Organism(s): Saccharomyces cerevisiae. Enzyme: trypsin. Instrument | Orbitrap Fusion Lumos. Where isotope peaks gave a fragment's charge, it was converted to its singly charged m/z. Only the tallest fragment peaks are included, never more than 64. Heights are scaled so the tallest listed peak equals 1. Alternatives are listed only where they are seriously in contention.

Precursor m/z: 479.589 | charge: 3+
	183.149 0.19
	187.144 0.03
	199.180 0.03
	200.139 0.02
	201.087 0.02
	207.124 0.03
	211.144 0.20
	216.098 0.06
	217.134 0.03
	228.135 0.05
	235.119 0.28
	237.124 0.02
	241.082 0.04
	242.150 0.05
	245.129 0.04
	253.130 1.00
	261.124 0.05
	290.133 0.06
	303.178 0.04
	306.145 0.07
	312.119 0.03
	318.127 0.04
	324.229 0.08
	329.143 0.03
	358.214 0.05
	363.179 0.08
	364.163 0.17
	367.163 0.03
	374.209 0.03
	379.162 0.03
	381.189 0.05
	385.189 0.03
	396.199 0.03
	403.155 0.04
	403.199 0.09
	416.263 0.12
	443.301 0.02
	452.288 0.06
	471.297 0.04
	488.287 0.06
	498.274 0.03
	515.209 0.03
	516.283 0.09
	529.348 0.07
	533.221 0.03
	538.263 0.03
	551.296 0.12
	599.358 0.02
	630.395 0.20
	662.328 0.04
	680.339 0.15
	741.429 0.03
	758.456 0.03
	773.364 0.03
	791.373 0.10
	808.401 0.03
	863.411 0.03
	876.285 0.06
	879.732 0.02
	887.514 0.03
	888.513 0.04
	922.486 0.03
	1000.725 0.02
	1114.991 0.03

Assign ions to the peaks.
183.149 (int PL-CO) | 200.139 (int VQ-CO) | 201.087 (int EA) | 211.144 (int PL) | 217.134 (int FP-CO) | 228.135 (int VQ) | 235.119 (y(2)-H2O) | 242.150 (int LQ) | 245.129 (int FP) | 253.130 (y(2)) | 306.145 (b(3)) | 324.229 (int PLL) | 358.214 (int FPL) | 363.179 (y(3)-H2O) | 364.163 (y(3)-NH3) | 381.189 (y(3)) | 385.189 (b(4)-H2O) | 403.199 (b(4)) | 452.288 (int PLLQ) | 471.297 (int FPLL) | 488.287 (a(5)) | 498.274 (b(5)-H2O) | 516.283 (b(5)) | 551.296 (y(5)) | 662.328 (y(6)-H2O) | 680.339 (y(6)) | 791.373 (y(7)-NH3) | 808.401 (y(7))

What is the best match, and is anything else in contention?
SAFPLLQEAVQPH
Conf.: confident
Other contenders: n/a

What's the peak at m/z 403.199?
That peak, m/z 403.199, is b(4): the first 4 residues (SAFP), charge 1+.